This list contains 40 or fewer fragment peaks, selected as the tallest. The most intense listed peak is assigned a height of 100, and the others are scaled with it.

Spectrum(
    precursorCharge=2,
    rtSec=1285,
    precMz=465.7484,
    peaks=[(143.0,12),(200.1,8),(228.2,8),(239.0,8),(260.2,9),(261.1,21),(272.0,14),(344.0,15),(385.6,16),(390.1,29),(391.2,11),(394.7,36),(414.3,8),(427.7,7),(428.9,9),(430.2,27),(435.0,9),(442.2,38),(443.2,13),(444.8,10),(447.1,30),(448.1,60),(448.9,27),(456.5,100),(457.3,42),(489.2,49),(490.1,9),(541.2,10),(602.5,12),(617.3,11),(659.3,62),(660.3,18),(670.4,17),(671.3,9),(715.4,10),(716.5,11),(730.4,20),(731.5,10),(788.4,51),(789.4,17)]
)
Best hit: AAEGLVEGGK 99%
PTMs: none
Elemental formula: C39H67N11O15
Calculated monoisotopic mass: 929.4818 Da
Precursor error: +0.5 ppm
Share of listed intensity explained: 62%
Observed mass: 929.482 Da
Stretches of unproven order: G8-K10
Explained peaks:
b_2+ 143.0
y_3+ 261.1
b_3+ 272.0
y_4+ 390.1
y_8++ 394.7
y_9++ 430.2
b_5+ 442.2
b_5+ iso1 443.2
p-H2O++ 456.5
y_5+ 489.2
y_5+ iso1 490.1
b_6+ 541.2
y_6+ 602.5
y_7+ 659.3
y_7+ iso1 660.3
b_7+ 670.4
b_7+ iso1 671.3
y_8+ 788.4
y_8+ iso1 789.4

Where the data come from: Protein digestion was performed with trypsin. Fragmentation by CID. Fragment tolerance: 0.5 m/z.